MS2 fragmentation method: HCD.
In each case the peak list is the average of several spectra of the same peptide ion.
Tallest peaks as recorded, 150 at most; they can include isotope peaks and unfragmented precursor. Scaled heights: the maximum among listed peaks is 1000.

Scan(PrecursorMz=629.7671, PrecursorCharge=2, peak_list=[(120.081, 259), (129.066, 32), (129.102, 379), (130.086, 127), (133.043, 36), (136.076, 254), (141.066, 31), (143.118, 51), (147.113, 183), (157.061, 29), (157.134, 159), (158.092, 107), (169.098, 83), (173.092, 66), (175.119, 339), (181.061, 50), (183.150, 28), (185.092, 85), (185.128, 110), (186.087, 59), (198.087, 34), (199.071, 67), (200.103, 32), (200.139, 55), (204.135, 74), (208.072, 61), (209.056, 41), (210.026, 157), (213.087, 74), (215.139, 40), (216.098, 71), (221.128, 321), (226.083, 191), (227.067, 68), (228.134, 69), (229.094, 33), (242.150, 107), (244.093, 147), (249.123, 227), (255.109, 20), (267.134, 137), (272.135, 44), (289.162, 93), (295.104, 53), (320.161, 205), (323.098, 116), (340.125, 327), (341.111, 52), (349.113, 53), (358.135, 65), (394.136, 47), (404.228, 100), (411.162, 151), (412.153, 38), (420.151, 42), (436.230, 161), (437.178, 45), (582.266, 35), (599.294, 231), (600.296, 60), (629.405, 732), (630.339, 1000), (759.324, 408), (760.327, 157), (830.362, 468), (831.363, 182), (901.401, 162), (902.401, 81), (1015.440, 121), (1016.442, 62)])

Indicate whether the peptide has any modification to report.
Yes (carbamidomethylation on C6).

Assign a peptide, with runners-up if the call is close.
ENNAAC[Carbamidomethyl]YFNR
ID confidence: 99%
Alternatives: none close

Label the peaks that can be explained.
175.119 y1+
289.162 y2+
436.230 y3+
599.294 y4+
759.324 y5+
830.362 y6+
901.401 y7+
1015.440 y8+
244.093 b2+
358.135 b3+
158.092 y1-NH3+
272.135 y2-NH3+
582.266 y4-NH3+
226.083 b2-H2O+
227.067 b2-NH3+
340.125 b3-H2O+
341.111 b3-NH3+
411.162 b4-H2O+
216.098 a2+
186.087 internal NA
229.094 internal NN
120.081 Imm-F
133.043 Imm-C(cam)
136.076 Imm-Y
600.296 y4+ 13C
760.327 y5+ 13C
831.363 y6+ 13C
902.401 y7+ 13C
1016.442 y8+ 13C